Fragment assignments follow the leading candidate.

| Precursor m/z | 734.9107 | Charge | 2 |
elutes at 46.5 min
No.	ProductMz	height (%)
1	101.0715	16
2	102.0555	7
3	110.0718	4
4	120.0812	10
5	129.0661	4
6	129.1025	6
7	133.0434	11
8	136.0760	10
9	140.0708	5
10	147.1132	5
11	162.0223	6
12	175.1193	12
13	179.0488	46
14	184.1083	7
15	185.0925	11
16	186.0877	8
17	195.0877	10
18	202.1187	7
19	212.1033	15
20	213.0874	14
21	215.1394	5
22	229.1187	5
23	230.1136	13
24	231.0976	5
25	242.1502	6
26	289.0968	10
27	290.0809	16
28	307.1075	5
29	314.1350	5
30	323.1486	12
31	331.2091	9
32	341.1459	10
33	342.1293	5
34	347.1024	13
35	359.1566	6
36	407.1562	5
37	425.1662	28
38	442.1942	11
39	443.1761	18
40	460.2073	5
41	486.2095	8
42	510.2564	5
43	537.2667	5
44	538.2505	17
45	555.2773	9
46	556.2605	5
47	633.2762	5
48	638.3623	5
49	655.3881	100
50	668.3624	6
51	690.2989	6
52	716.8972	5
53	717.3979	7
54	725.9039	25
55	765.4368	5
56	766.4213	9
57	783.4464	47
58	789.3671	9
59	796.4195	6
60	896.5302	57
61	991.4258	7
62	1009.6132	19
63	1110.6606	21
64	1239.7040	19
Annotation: 101.0715: a1 | 102.0555: immonium E | 175.1193: y1 | 202.1187: a2 | 212.1033: b2-H2O | 213.0874: b2-NH3 | 215.1394: internal TL | 230.1136: b2 | 231.0976: internal TE | 242.1502: internal LQ | 331.2091: y3 | 341.1459: b3-H2O | 342.1293: b3-NH3 | 359.1566: b3 | 442.1942: b4-H2O | 443.1761: b4-NH3 | 460.2073: b4 | 555.2773: b5-H2O | 556.2605: b5-NH3 | 638.3623: y6-NH3 | 655.3881: y6 | 668.3624: b6-H2O | 725.9039: precursor-H2O^2 | 766.4213: y7-NH3 | 783.4464: y7 | 796.4195: b7-H2O | 896.5302: y8 | 1009.6132: y9 | 1110.6606: y10 | 1239.7040: y11
Best hit: QTETLLQPNIGVR (99%)
Chemical formula: C63H109N19O21; Monoisotopic mass: 1467.8045 Da; Explained intensity: 61%; Bonds covered: 8 of 12; Protein match: Endophilin-B1-like isoform X1 (LOC116304926, A0A6P8IU63); Position in protein: 74-86; Neutral mass: 1467.807 Da; Residues whose order the peaks leave open: Q1-T2, P8-I10, G11-V12

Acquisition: The specimen is from Actinia fragacea. The digesting enzyme was trypsin. Spectra from Q Exactive HF, fragmentation method HCD.